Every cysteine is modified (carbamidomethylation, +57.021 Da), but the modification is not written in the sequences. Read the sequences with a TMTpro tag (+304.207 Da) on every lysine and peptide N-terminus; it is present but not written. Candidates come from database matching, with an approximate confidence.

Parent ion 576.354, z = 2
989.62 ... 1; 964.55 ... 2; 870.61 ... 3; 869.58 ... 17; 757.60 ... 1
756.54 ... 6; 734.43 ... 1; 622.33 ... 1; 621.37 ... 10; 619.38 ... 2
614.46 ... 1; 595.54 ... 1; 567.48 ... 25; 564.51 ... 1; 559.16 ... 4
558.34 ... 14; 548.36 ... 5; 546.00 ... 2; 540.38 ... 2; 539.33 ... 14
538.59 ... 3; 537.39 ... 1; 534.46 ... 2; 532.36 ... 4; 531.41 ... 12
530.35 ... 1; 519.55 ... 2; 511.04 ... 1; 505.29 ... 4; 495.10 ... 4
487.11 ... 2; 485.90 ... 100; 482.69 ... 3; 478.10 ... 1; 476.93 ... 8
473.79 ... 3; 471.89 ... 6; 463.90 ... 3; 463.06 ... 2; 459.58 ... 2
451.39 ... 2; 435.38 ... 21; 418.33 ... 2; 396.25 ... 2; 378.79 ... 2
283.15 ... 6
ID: LLPQLTY (confidence 0.45) / LLPQITY (confidence 0.45)
Neutral mass: 1150.693 Da
Fragment matches for the leading candidate:
567.48  p-H2O++
869.58  b5+
531.41  b2+
621.37  y5+
283.15  y2+
756.54  b4+
532.36  b2+ M+1
870.61  b5+ M+1
396.25  y3+
622.33  y5+ M+1
757.60  b4+ M+1

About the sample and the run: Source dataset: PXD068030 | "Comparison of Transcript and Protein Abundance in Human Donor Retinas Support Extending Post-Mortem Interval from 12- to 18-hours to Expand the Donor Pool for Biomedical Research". The sample was sourced from Homo sapiens. Conditions of this sample: material: retina (macular punch inferior to fovea); mixed in multiplex: post-mortem interval 12 h and 18 h, 7 donors; fraction: high pH fraction 30% acetonitrile. Proteolysis: trypsin. Fragment spectra were generated by CID and measured on Orbitrap Eclipse. MS2 resolution: low (0.5 m/z tolerance).